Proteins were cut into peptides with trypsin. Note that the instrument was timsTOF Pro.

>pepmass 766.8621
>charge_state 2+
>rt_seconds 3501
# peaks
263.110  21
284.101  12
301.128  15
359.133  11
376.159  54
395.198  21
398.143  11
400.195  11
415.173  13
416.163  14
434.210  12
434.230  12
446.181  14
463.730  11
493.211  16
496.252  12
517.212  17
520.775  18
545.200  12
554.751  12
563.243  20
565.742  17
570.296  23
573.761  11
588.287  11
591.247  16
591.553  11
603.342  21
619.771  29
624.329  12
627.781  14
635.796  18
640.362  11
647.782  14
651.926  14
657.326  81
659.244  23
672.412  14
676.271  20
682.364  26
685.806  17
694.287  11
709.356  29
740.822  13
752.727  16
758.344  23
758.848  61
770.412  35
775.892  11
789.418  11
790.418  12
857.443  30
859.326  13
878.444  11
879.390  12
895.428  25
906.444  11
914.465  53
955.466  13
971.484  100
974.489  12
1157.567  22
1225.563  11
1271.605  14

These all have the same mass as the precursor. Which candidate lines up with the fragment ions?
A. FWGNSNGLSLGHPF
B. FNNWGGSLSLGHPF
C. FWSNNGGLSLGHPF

B, i.e. FNNWGGSLSLGHPF.

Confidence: 99%
Matched peaks: WGG internal at 301.128, b(3)-NH3 at 359.133, b(3) at 376.159, SLGH internal at 395.198, y(3) at 400.195, y(5) at 570.296, b(12)++ at 635.796, y(6) at 657.326, b(6)-NH3 at 659.244, b(6) at 676.271, prec-NH3++ at 758.344, y(7) at 770.412, y(8) at 857.443, y(9) at 914.465, y(10) at 971.484, y(11) at 1157.567, y(12) at 1271.605